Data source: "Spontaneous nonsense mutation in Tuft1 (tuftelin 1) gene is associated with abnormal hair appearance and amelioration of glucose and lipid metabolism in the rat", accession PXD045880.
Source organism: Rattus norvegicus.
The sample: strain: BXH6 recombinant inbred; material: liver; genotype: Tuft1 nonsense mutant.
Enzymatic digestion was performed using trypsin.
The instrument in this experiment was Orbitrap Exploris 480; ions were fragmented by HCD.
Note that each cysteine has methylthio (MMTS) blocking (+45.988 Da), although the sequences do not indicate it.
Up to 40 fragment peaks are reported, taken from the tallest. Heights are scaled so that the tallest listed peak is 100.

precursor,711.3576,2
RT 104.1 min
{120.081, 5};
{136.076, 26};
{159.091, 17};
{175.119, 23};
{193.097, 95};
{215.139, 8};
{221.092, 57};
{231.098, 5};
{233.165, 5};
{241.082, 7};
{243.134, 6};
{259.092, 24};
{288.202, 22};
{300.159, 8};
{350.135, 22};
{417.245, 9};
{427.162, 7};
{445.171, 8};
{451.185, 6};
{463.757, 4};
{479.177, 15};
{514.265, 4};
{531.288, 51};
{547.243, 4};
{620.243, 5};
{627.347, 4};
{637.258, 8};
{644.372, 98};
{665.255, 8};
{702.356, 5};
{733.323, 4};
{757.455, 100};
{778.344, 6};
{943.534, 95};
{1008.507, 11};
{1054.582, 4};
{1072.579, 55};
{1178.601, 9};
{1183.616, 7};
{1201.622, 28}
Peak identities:
y1 175.12
y2 288.20
y3 417.25
y4 531.29
y5 644.37
y6 757.46
y7 943.53
y8 1072.58
y9 1201.62
b2 221.09
b3 350.14
b4 479.18
b5 665.26
b6 778.34
y4-NH3 514.27
y5-NH3 627.35
y7-NH3²⁺ 463.76
y9-H2O 1183.62
a2 193.10
a4 451.19
a5 637.26
precursor-H2O²⁺ 702.36
int(EI-CO) 215.14
int(EE-CO) 231.10
int(EE-H2O) 241.08
int(EI) 243.13
int(EE) 259.09
int(EEW-H2O) 427.16
int(EEW) 445.17
immonium Y 136.08
immonium W 159.09
Call: GYEEWLLNEIR
Reliability: very strong
Alternative assignments: none found
Mods: none
Molecular formula: C65H96N16O20
Precursor error: +1.4 ppm
Matched intensity: 94%
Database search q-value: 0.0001
Precursor neutral mass: 1420.701 Da